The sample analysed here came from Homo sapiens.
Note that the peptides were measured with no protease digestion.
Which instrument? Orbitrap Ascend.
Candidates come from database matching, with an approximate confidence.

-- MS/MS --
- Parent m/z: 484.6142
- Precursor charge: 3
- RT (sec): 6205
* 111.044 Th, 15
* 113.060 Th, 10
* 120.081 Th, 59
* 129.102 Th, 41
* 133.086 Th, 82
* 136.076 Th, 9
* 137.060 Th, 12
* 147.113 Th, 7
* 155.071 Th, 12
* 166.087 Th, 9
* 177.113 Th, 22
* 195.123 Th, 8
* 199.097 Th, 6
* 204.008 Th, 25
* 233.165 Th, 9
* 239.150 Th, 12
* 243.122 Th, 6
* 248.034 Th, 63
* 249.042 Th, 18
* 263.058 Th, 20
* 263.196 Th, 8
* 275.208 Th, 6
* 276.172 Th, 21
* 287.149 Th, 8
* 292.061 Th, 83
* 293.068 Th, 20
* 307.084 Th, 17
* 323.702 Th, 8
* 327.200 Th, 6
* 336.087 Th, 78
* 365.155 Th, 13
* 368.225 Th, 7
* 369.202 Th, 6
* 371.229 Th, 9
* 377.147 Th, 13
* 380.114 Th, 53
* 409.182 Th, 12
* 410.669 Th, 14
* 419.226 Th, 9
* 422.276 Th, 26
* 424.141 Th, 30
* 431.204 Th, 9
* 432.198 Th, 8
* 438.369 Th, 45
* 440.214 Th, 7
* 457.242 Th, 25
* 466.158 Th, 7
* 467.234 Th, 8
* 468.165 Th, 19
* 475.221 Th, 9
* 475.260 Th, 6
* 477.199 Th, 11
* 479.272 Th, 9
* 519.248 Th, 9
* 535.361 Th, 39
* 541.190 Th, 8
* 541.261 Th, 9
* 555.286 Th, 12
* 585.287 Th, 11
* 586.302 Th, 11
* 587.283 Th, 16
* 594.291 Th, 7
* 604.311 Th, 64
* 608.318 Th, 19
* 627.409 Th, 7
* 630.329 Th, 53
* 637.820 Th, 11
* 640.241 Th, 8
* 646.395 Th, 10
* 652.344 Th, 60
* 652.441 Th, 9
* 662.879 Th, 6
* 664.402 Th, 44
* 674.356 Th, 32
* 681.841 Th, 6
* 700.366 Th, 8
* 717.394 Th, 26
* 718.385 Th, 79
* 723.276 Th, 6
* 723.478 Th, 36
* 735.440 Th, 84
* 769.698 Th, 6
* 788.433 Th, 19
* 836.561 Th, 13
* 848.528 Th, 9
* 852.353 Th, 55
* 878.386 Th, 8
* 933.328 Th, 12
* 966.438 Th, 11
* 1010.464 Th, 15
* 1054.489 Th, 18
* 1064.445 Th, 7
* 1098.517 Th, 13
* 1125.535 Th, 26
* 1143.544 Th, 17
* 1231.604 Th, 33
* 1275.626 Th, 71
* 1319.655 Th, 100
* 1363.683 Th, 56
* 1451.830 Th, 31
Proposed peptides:
#1 KVNDFLAEIFKK (prob. 99%)
PTMs: none | Molecular formula: C69H110N16O18 | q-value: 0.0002 | Taxon: Homo sapiens | Observed mass: 1450.821 Da
Ion assignments: y6 (735.440), b5 (604.311), imm. F (120.081), y5 (664.402), y1-H2O (129.102), y4 (535.361), p (1451.830), b6 (717.394), y3 (422.276), b4 (457.242), b7 (788.433), b5-NH3 (587.283), internal NDF (377.147), b5-H2O (586.302), y5-H2O (646.395), y7 (848.528), y5-H2O 2+ (323.702), b6-NH3 (700.366), b4-NH3 (440.214), y6 2+ (368.225), y1 (147.113), y2 (275.208)